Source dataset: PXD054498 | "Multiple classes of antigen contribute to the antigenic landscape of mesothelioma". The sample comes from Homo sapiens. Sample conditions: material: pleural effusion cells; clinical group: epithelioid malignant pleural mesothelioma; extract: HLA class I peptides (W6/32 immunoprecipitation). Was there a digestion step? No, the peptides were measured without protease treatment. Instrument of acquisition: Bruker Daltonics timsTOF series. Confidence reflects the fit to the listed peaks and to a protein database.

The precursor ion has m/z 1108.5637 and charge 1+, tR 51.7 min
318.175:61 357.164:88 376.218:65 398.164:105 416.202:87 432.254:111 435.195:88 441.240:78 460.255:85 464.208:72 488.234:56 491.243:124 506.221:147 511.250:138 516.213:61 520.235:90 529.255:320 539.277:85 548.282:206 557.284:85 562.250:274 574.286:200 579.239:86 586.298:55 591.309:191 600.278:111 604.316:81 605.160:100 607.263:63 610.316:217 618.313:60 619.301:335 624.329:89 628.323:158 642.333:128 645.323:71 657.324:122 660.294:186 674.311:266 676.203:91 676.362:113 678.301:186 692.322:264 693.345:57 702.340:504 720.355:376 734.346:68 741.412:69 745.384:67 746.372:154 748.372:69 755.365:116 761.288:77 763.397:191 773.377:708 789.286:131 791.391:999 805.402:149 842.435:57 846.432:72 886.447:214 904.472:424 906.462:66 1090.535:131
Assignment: YVIDGATALW
Estimated probability: 99%
Theoretical neutral mass: 1107.5601 Da; Mass error: -3.3 ppm; Share of listed intensity explained: 45%; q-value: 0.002; From protein: Protein fem-1 homolog B (FEM1B, Q9UK73); Location: 84-93; Protein's organism: Homo sapiens
Fragment annotation: y2 at 318.18, b3 at 376.22, b4 at 491.24, b5 at 548.28, a6 at 591.31, y6 at 618.31, b6 at 619.30, b7-H2O at 702.34, b7 at 720.36, a8 at 763.40, b8-H2O at 773.38, b8 at 791.39, y8 at 846.43, b9-H2O at 886.45, b9 at 904.47, precursor-H2O at 1090.54